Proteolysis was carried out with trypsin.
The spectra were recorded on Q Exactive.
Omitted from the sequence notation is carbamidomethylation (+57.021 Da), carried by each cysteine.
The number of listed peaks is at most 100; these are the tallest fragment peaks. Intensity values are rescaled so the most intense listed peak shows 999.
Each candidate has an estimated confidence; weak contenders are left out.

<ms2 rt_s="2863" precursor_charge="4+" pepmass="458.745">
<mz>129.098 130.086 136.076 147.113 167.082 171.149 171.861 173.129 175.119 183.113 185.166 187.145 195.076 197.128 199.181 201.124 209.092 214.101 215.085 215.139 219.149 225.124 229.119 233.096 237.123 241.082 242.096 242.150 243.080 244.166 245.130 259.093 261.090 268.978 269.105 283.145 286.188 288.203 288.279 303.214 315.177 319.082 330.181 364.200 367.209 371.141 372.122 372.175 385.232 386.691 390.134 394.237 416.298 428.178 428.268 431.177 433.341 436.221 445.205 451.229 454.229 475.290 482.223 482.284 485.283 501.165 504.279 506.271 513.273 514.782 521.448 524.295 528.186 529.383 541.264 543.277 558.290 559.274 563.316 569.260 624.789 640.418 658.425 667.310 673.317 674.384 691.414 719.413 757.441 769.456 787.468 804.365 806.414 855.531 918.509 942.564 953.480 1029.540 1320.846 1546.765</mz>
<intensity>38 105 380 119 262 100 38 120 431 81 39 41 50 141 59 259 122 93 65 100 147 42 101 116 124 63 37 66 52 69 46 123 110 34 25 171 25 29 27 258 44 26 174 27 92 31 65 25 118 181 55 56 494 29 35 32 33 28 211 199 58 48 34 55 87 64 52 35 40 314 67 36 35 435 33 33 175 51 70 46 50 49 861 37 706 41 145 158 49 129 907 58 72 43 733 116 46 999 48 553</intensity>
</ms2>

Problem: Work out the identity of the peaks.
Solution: y1 175.119, DL-CO internal 201.124, b4-H2O++ 214.101, DL internal 229.119, ME-CO internal 233.096, EE-H2O internal 241.082, LQ internal 242.150, ME-H2O internal 243.080, EE internal 259.093, ME internal 261.090, y2-NH3 286.188, y2 303.214, b3 330.181, MEE-H2O internal 372.122, EEI internal 372.175, y6-H2O++ 385.232, MEE internal 390.134, y6++ 394.237, y3 416.298, b4-NH3 428.178, SDLD internal 431.177, b4 445.205, y8-H2O++ 514.782, y4 529.383, b5-NH3 541.264, b5 558.290, y5-H2O 640.418, y5 658.425, b6 673.317, y6-H2O 769.456, y6 787.468, y7 918.509, y8-NH3 1029.540

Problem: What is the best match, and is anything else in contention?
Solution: NKSDLDLQMEEIIKR (very high)